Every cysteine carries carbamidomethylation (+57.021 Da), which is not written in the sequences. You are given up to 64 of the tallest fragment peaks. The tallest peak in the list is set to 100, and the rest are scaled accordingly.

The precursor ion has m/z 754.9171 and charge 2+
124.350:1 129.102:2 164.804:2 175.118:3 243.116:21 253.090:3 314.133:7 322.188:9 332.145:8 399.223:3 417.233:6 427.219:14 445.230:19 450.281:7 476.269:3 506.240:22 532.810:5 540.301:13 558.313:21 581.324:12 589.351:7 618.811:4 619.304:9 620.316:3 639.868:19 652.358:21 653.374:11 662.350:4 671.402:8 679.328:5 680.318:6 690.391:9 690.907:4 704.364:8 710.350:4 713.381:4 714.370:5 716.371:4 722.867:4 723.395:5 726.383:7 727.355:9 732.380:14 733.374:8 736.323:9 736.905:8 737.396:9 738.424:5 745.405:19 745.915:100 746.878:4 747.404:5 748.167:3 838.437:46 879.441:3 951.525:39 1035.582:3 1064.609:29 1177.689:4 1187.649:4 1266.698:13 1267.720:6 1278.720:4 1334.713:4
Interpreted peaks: 175.118 [y1], 322.188 [y2], 450.281 [y3], 581.324 [y4], 652.358 [y5], 838.437 [y6], 951.525 [y7], 476.269 [y7^2], 1064.609 [y8], 532.810 [y8^2], 1177.689 [y9], 589.351 [y9^2], 1278.720 [y10], 639.868 [y10^2], 690.391 [y11^2], 332.145 [b3], 445.230 [b4], 558.313 [b5], 671.402 [b6], 1187.649 [b10], 1334.713 [b11], 314.133 [b3-H2O], 427.219 [b4-H2O], 540.301 [b5-H2O], 417.233 [a4], 745.915 [prec-H2O^2]
Best candidate: ETTIILWAMKFR 0.99
Formula: C71H113N17O17S
Calculated mass: 1507.8221 Da
Precursor error: -1.6 ppm
Order not shown by the fragments: none

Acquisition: The sample: run type: standard. Fragmentation mode: HCD. Source: synthetic peptides.